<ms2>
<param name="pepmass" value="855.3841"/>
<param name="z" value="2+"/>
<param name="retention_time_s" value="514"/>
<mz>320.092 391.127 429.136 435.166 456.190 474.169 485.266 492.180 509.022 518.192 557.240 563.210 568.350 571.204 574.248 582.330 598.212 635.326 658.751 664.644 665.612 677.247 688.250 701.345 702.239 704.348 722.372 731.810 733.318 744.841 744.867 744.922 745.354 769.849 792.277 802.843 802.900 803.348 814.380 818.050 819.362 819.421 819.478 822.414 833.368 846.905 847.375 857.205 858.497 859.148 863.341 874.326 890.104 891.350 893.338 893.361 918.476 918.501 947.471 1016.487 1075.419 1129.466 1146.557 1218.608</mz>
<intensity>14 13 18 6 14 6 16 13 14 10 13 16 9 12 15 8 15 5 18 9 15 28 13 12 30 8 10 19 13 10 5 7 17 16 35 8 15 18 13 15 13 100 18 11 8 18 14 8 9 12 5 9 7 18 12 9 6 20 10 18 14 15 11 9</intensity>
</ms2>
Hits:
* [+57.0215]-M[+15.9949]DATANDVPSPYEVK (0.70)
Observed mass: 1708.754 Da
Fragment assignments: 722.372 -> y6; 819.421 -> y7; 918.501 -> y8; 1218.608 -> y11; 320.092 -> b2; 391.127 -> b3; 492.180 -> b4; 563.210 -> b5; 677.247 -> b6; 792.277 -> b7; 891.350 -> b8; 1075.419 -> b10; 704.348 -> y6-18; 1016.487 -> y9-17; 744.841 -> y14-17(2+); 474.169 -> b4-18; 874.326 -> b8-17; 574.248 -> PSPYE internal

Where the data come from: Species: Mus musculus. Conditions of this sample: method: nanoLC-MS/MS, timsTOF Pro. Cleaved with trypsin.